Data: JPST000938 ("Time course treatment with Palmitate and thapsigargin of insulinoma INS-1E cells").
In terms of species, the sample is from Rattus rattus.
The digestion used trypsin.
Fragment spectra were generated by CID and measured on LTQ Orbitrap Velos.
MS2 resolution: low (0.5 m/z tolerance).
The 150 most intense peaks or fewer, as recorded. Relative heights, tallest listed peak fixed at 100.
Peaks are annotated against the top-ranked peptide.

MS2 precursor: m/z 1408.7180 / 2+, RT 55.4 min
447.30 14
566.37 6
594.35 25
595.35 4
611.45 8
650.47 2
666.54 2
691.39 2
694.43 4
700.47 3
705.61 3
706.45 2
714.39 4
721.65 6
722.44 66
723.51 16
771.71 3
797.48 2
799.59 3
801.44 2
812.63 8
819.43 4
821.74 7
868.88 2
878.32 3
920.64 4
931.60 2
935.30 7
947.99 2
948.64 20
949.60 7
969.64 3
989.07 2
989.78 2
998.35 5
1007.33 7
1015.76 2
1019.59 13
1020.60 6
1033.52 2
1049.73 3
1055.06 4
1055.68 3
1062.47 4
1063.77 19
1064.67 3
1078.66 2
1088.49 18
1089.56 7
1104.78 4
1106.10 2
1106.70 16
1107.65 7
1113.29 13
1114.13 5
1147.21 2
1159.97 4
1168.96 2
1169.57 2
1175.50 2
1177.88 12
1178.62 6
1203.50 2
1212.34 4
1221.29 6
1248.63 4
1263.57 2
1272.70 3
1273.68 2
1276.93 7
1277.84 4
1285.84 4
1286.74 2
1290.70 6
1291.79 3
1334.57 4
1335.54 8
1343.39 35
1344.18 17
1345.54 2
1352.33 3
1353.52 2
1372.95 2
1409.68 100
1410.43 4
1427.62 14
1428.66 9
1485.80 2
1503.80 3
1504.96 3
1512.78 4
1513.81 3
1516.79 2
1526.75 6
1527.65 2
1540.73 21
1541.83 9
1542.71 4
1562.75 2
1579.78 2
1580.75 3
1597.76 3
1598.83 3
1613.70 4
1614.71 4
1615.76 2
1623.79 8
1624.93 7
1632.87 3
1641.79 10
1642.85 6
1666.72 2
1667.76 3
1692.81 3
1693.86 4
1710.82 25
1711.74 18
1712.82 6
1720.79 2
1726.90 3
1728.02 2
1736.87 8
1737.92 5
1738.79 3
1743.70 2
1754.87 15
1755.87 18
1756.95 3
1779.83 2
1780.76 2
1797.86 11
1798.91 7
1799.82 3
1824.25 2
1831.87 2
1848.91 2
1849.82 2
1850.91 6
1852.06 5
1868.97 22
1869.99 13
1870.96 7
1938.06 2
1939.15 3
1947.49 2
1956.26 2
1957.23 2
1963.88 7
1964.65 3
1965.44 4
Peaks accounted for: b2 (447.30), a3 (566.37), b3 (594.35), b3 13C (595.35), y6 (691.39), a4 (694.43), b4 (722.44), b4 13C (723.51), b5-H2O (801.44), b5 (819.43), b6 or y9 (948.64), b7 (1019.59), b7 13C (1020.60), y10 (1062.47), b18²⁺ (1063.77), a8 (1078.66), b8-H2O (1088.49), b8 (1106.70), b8 13C (1107.65), b19²⁺ (1113.29), b20²⁺ (1177.88), b9 (1203.50), b10-H2O (1272.70), b10 (1290.70), b10 13C (1291.79), b23²⁺ (1343.39), b11 (1427.62), b11 13C (1428.66), y14 (1526.75), y14 13C (1527.65), b12 (1540.73), b12 13C (1541.83), y15 (1613.70), y15 13C (1614.71), b13-H2O (1623.79), b13 (1641.79), b13 13C (1642.85), y16-H2O (1692.81), y16-NH3 (1693.86), y16 (1710.82), y16 13C (1711.74), b14-H2O (1736.87), b14 (1754.87), b14 13C (1755.87), y17-H2O (1779.83), y17 (1797.86), y17 13C (1798.91), y18 or b15 (1868.97), b16-H2O (1938.06), b16-H2O 13C (1939.15)
Rank 1: (itraq8)-AAFQPEASPSHLTLNSGLVESEDL
Estimated confidence: high, 99%
Modifications: an iTRAQ 8-plex tag on the N-terminus; Monoisotopic mass: 2815.4183 Da; Cleavages seen: 16 of 23; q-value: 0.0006; Stretches of unproven order: A1-A2, E6-A7, N15-L18, S21-D23